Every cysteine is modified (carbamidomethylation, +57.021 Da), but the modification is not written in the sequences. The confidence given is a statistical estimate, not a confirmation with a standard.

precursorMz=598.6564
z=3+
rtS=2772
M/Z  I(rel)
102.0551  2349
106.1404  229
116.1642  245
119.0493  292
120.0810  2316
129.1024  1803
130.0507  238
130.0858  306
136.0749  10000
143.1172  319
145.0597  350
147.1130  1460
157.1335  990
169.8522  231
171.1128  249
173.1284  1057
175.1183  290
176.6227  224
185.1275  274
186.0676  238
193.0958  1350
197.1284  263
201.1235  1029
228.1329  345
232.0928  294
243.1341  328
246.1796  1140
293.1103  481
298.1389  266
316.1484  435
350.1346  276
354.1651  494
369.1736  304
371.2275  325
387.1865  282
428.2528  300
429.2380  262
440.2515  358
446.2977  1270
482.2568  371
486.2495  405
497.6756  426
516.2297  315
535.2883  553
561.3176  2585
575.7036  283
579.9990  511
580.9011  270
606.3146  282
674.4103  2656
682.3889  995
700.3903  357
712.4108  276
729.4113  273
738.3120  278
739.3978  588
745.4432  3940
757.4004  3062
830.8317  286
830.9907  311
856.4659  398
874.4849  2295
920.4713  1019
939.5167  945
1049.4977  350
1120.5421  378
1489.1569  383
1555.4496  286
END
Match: KIEDLTGYEAIDSIVK [99%]
Formula: C80H132N18O28 | Matched intensity: 75% | Backbone bonds with an ion: 11 of 15
Ions assigned: 102.0551 is immonium E, 129.1024 is y1-H2O, 130.0858 is y1-NH3, 136.0749 is immonium Y, 147.1130 is y1, 157.1335 is AI-CO internal, 173.1284 is SI-CO internal, 185.1275 is AI internal, 201.1235 is SI internal, 243.1341 is IE internal, 246.1796 is y2, 293.1103 is YE internal, 298.1389 is IDS-H2O internal, 316.1484 is IDS internal, 350.1346 is GYE internal, 371.2275 is b3, 387.1865 is DLTG internal, 429.2380 is y8-NH3 2+, 446.2977 is y4, 486.2495 is b4, 561.3176 is y5, 674.4103 is y6, 682.3889 is b6-H2O, 700.3903 is b6, 729.4113 is a7, 739.3978 is b7-H2O, 745.4432 is y7, 757.4004 is b7, 856.4659 is y8-H2O, 874.4849 is y8, 920.4713 is b8, 1049.4977 is b9, 1120.5421 is b10

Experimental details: The sample derives from Bacillus subtilis. The study compares the proteome of Bacillus subtilis grown in two biofilm modes, pellicle biofilm and swarming, and the bacterial response to cerium oxide and SiO2 nanoparticles at high and low concentrations in each mode. Shotgun proteomics was used to find differences linked to growth mode, such as sporulation, and to nanoparticle exposure, such as iron homeostasis. Conditions of this sample: strain: NCIB3610. Proteolytic enzyme: trypsin. Instrument used: Q Exactive.